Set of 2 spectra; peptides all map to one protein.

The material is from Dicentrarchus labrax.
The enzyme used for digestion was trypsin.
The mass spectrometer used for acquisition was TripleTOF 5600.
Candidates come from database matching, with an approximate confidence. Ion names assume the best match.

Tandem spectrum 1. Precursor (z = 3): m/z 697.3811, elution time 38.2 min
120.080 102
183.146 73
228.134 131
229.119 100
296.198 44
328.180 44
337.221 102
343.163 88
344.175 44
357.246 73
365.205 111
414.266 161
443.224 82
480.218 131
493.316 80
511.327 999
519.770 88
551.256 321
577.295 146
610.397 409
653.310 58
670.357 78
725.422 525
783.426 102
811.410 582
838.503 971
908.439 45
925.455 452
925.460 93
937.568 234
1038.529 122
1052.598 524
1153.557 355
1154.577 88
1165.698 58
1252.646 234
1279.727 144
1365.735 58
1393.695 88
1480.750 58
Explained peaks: y3 +PIK (357.25), y4 +G (414.27), y5 +P (511.33), y6 +V (610.40), y7 +D (725.42), y8 +I (838.50), y9 +V (937.57), y10 +D (1052.60), y11 +L (1165.70), y12 +N (1279.73), b5 (480.22), b6 +A (551.26), b8 +FI (811.41), b9 +N (925.46), b10 +L (1038.53), b10^2 (519.77), b11 +D (1153.56), b11^2 (577.30), b12 +V (1252.65), b13 +I (1365.74), b14 +D (1480.75), b9-NH3 (908.44), int. IN (228.13), int. LD (229.12), int. NLD (343.16), immonium F (120.08)
Candidate: HGVGEAFINLDVIDVPGPIK
Assignment confidence: 99%

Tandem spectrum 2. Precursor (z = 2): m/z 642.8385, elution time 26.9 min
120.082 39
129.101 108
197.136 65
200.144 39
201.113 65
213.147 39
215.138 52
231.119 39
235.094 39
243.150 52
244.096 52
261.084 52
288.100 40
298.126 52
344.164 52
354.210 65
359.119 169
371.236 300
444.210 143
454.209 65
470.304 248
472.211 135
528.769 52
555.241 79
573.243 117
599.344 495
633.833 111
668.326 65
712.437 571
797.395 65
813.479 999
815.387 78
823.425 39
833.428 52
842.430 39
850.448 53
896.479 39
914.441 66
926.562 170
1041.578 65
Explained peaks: y3 +PVR (371.24), y4 +V (470.30), y5 +E (599.34), y6 +L (712.44), y7 +T (813.48), y8 +L (926.56), y9 +D (1041.58), b3 +AGD (244.10), b4 +D (359.12), b5 +L (472.21), b6 +T (573.24), b8 +LE (815.39), b9 +V (914.44), y3-NH3 (354.21), b6-H2O (555.24), b7-H2O (668.33), a5 (444.21), p-H2O^2 (633.83), int. LT (215.14)
Candidate: AGDDLTLEVPVR
Assignment confidence: 90%

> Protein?
Titin (A0A8P4FY84).